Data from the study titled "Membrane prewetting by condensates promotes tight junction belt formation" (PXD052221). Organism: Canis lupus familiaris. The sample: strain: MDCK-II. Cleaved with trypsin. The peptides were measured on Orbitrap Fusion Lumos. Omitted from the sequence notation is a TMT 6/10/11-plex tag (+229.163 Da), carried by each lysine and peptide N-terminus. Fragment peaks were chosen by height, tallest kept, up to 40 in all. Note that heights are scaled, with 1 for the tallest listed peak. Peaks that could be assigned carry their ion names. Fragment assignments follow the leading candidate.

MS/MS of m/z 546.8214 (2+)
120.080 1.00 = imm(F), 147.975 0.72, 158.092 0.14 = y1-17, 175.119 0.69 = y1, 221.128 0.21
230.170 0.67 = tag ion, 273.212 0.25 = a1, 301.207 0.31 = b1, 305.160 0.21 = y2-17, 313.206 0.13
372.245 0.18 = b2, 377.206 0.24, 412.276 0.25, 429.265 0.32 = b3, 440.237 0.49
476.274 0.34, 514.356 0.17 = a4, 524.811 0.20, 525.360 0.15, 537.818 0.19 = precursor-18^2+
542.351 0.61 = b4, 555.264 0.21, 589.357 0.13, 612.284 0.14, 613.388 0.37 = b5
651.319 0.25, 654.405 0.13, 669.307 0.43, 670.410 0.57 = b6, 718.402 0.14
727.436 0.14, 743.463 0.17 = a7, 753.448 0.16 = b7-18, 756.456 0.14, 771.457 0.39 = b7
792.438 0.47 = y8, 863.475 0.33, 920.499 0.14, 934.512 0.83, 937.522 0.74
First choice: AAGLAGTFR - 99%
Modified residues: only the fixed ones
Elemental formula: C46[13C]4H82N13[15N]O13
Theoretical neutral mass: 1091.6290 Da
Share of listed intensity explained: 51%
Bonds covered: 8 of 8
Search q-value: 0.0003
Order not fixed by the main ion series: none